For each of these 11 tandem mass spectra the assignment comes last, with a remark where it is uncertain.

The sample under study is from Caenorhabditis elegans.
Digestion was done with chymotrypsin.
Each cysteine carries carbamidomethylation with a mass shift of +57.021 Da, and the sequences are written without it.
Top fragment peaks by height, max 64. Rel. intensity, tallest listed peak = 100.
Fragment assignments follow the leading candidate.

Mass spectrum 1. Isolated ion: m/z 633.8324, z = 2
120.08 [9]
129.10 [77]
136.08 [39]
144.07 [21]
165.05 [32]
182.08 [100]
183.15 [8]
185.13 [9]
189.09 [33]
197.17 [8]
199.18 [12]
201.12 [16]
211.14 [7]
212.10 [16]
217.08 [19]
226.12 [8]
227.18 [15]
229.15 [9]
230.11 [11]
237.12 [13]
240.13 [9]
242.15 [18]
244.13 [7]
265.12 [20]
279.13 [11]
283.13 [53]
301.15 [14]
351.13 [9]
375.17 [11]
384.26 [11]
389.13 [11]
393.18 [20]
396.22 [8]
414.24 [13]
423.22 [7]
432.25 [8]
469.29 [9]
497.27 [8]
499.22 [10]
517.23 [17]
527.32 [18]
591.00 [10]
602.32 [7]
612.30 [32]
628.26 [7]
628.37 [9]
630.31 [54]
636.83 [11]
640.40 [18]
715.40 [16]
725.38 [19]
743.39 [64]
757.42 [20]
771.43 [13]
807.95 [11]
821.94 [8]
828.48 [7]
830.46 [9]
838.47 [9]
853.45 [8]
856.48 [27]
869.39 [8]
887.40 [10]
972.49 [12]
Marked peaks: y1 at 182.08; y2 at 283.13; b2 at 217.08; b4 at 389.13; b5 at 517.23; b6 at 630.31; b7 at 743.39; b8 at 856.48; y2-H2O at 265.12; y3-H2O at 393.18; b5-H2O at 499.22; b6-H2O at 612.30; b7-H2O at 725.38; b8-H2O at 838.47; a2 at 189.09; a6 at 602.32; a7 at 715.40; a8 at 828.48; internal IL-CO at 199.18; internal QT-H2O at 212.10; internal IL at 227.18; internal QT at 230.11; internal IQ at 242.15; internal DK at 244.13; internal GDK at 301.15; internal GDKI at 414.24; imm Y at 136.08
Assignment: DTGDKILIQTY (confidence 99%)
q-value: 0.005
Measured neutral mass: 1265.650 Da

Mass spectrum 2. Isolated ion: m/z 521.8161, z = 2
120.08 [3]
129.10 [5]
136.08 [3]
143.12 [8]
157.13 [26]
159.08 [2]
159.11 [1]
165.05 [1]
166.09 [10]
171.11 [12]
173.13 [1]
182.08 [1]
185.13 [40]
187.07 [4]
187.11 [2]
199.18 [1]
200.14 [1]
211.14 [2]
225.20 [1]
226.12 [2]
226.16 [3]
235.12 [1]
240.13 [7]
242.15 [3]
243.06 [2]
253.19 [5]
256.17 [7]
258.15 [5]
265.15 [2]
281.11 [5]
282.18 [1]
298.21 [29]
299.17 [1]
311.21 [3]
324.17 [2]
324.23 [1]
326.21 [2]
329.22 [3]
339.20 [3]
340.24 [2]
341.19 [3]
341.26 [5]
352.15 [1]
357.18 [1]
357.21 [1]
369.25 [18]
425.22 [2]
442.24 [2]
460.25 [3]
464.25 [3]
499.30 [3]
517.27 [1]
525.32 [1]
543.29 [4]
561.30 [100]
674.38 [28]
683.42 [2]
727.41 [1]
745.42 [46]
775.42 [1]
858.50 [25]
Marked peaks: y4 at 464.25; y5 at 561.30; y6 at 674.38; y7 at 745.42; y8 at 858.50; b2 at 185.13; b3 at 298.21; b4 at 369.25; y5-H2O at 543.29; y7-H2O at 727.41; a2 at 157.13; a4 at 341.26; internal LP at 211.14; internal ALP at 282.18; internal PSR at 341.19; internal PSRT at 442.24
Assignment: AIIALPSRTT (confidence 90%)
Measured neutral mass: 1041.618 Da

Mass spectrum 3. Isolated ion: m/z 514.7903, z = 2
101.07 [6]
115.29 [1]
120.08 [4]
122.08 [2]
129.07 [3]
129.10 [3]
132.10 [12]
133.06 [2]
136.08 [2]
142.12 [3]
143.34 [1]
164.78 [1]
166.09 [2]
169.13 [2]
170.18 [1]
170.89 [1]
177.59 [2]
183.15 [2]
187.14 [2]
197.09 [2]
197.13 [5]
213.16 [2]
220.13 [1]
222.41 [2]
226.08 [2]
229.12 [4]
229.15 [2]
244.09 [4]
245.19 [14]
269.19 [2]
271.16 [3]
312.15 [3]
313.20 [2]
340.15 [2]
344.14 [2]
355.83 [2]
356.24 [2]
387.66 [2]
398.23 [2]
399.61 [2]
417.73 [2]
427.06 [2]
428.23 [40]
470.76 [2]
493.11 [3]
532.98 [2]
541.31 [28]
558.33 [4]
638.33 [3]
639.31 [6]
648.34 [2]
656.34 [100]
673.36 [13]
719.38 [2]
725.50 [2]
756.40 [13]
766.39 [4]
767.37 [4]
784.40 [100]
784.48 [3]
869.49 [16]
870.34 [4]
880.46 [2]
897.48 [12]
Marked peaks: y1 at 132.10; y2 at 245.19; b3 at 313.20; b4 at 428.23; b5 at 541.31; b5^2 at 271.16; b6 at 656.34; b7 at 784.40; b8 at 897.48; b6-H2O at 638.33; b6-NH3 at 639.31; b7-H2O at 766.39; b7-NH3 at 767.37; b8-NH3 at 880.46; a7 at 756.40; a8 at 869.49; internal DL at 229.12; internal DQ at 244.09; internal DLD at 344.14; imm Q at 101.07
Assignment: RGVDLDQLL (confidence 95%)
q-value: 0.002
Measured neutral mass: 1027.566 Da

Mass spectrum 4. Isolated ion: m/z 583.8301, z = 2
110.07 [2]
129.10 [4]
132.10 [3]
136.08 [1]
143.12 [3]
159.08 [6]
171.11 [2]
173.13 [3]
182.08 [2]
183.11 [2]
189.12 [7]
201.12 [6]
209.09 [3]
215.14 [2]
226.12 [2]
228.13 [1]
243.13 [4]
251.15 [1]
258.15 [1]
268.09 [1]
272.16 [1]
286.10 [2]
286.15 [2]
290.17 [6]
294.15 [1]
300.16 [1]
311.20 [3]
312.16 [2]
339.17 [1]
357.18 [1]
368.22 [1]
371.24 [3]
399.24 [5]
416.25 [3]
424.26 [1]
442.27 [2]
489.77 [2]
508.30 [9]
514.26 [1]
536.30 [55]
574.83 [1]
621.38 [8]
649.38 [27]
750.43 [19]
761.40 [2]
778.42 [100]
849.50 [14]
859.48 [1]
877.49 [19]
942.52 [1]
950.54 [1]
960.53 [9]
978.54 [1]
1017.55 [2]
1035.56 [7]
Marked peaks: y1 at 132.10; y2 at 189.12; y3 at 290.17; b2 at 286.15; b3 at 399.24; b4 at 536.30; b5 at 649.38; b6 at 778.42; b7 at 877.49; b8 at 978.54; b8^2 at 489.77; b9 at 1035.56; y2-H2O at 171.11; y3-H2O at 272.16; b6-NH3 at 761.40; b7-H2O at 859.48; b8-H2O at 960.53; b9-H2O at 1017.55; a3 at 371.24; a4 at 508.30; a5 at 621.38; a6 at 750.43; a7 at 849.50; a8 at 950.54; precursor-H2O^2 at 574.83; internal TG at 159.08; internal VT-CO at 173.13; internal VT-H2O at 183.11; internal VT at 201.12; internal EI-CO at 215.14; internal EI at 243.13; internal IH at 251.15; internal VTG at 258.15; imm H at 110.07
Assignment: REIHLEVTGL (confidence 98%)
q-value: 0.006
Measured neutral mass: 1165.646 Da

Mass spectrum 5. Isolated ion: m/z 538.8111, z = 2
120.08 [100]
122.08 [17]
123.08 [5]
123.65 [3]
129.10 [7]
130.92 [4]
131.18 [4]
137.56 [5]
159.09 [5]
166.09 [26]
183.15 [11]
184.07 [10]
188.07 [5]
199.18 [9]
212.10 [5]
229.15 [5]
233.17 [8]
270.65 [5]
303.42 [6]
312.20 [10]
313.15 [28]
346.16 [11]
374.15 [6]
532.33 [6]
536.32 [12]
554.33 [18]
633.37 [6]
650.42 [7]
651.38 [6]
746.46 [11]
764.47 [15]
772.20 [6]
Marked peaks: y1 at 166.09; y2 at 313.15; b2 at 212.10; b5 at 554.33; b6 at 651.38; b7 at 764.47; b5-H2O at 536.32; b6-H2O at 633.37; b7-H2O at 746.46; internal PKTIPI at 650.42; imm F at 120.08
Assignment: NPKTIPIFF (confidence 90%)
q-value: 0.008
Measured neutral mass: 1075.608 Da

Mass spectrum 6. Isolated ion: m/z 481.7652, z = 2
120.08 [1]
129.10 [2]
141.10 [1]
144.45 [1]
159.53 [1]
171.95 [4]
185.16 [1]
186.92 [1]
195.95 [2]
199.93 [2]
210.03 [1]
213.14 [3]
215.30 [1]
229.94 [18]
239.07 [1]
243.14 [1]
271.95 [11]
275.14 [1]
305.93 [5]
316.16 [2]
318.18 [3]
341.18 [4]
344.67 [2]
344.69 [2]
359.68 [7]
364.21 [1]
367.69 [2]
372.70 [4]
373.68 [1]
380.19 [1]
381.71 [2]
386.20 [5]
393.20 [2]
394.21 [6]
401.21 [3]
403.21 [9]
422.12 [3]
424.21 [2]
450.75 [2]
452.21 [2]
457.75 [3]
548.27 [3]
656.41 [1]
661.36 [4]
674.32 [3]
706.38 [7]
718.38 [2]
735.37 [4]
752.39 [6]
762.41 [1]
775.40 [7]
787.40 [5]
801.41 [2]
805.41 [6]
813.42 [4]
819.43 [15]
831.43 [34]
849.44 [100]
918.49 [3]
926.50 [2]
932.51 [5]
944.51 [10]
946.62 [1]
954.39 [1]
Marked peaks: no ion series assigned
Assignment: no reliable match
Measured neutral mass: 961.516 Da

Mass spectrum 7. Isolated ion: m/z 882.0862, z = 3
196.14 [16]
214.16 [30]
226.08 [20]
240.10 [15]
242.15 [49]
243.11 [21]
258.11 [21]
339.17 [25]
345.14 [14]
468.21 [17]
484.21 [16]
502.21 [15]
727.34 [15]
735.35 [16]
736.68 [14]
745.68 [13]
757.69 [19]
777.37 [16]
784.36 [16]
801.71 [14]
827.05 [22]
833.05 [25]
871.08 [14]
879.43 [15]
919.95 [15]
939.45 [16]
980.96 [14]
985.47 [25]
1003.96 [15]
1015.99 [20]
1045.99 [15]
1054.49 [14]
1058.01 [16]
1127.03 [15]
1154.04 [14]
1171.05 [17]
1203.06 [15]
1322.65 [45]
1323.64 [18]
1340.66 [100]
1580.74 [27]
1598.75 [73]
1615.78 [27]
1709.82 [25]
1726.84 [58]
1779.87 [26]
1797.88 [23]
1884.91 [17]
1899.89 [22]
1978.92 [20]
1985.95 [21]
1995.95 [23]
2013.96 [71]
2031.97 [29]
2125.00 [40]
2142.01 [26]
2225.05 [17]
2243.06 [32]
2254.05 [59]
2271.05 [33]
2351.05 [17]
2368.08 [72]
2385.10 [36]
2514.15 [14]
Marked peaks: b2 at 242.15; b12 at 1340.66; b13^2 at 735.35; b14 at 1598.75; b15 at 1726.84; b16 at 1797.88; b17 at 1884.91; b18 at 2013.96; b19 at 2142.01; b20 at 2271.05; b21 at 2385.10; b4-H2O at 468.21; b12-H2O at 1322.65; b12-NH3 at 1323.64; b14-H2O at 1580.74; b15-NH3 at 1709.82; b16-H2O at 1779.87; b18-H2O at 1995.95; b19-NH3 at 2125.00; b20-H2O^2 at 1127.03; b21-NH3 at 2368.08; a2 at 214.16; a18 at 1985.95; a20 at 2243.06; internal EQ-H2O at 240.10; internal NQ at 243.11; internal EQ at 258.11; internal SEQ at 345.14; internal DEEK at 502.21
Assignment: QIEDASRRAPTDEEKASEQENQL (confidence 95%)
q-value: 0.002
Measured neutral mass: 2643.237 Da

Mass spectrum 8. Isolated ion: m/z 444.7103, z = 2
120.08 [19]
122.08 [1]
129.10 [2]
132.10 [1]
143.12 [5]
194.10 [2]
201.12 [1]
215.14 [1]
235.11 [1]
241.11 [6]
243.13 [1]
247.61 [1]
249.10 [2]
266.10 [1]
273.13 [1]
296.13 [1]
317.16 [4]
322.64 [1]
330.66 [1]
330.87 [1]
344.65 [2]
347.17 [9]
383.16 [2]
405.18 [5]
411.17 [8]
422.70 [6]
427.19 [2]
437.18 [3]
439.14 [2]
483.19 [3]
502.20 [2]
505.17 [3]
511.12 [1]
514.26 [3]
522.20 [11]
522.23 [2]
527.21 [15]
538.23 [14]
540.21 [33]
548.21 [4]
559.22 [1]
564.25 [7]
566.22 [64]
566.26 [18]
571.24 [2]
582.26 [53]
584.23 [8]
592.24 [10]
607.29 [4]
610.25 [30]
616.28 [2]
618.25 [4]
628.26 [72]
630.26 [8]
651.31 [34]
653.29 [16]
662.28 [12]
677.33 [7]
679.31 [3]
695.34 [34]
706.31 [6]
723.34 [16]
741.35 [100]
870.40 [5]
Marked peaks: no ion series assigned
Assignment: no confident match
Measured neutral mass: 887.406 Da

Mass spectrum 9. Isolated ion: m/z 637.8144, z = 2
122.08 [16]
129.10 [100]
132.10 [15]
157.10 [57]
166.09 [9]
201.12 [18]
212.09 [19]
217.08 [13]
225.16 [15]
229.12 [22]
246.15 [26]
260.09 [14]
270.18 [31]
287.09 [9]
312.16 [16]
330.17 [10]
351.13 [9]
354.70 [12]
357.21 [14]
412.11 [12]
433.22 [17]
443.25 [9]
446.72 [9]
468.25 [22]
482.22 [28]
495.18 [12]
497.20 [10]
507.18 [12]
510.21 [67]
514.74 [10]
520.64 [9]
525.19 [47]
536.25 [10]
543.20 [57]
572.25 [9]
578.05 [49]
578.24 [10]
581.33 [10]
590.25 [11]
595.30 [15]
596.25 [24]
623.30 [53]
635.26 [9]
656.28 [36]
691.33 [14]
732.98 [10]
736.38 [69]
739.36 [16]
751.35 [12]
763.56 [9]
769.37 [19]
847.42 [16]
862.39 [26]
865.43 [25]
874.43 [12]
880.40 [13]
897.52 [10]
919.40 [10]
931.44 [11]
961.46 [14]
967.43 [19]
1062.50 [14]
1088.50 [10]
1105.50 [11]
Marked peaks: no ion series assigned
Assignment: no peptide assigned
Measured neutral mass: 1273.614 Da

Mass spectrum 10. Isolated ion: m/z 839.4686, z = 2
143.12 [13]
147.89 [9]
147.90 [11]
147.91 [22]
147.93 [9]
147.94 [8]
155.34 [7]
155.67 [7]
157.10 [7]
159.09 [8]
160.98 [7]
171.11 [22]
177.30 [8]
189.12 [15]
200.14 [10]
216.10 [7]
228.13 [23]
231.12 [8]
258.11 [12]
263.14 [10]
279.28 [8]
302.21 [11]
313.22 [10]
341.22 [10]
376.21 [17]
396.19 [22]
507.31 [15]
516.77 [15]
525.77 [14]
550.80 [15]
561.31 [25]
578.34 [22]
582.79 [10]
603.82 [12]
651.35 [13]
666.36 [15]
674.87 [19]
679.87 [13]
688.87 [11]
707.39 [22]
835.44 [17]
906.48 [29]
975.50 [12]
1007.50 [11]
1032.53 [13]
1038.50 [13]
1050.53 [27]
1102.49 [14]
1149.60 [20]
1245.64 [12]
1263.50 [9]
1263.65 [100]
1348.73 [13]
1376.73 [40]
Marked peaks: no ion series assigned
Assignment: unknown
Measured neutral mass: 1676.923 Da

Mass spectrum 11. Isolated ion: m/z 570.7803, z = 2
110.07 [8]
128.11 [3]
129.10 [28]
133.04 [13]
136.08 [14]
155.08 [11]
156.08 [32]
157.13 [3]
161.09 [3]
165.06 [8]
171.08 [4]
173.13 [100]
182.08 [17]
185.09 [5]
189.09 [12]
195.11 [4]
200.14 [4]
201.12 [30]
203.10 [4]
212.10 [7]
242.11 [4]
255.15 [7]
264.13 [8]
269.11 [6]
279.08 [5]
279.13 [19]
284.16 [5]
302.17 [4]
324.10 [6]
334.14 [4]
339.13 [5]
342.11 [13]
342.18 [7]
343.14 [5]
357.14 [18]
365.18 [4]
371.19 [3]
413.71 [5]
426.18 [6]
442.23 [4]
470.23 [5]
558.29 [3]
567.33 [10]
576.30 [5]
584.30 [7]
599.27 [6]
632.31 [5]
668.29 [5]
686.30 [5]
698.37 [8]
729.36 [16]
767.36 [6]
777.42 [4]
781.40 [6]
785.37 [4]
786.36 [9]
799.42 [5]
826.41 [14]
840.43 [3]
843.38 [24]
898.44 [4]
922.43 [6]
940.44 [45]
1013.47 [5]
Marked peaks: no ion series assigned
Assignment: no confident match
Measured neutral mass: 1139.546 Da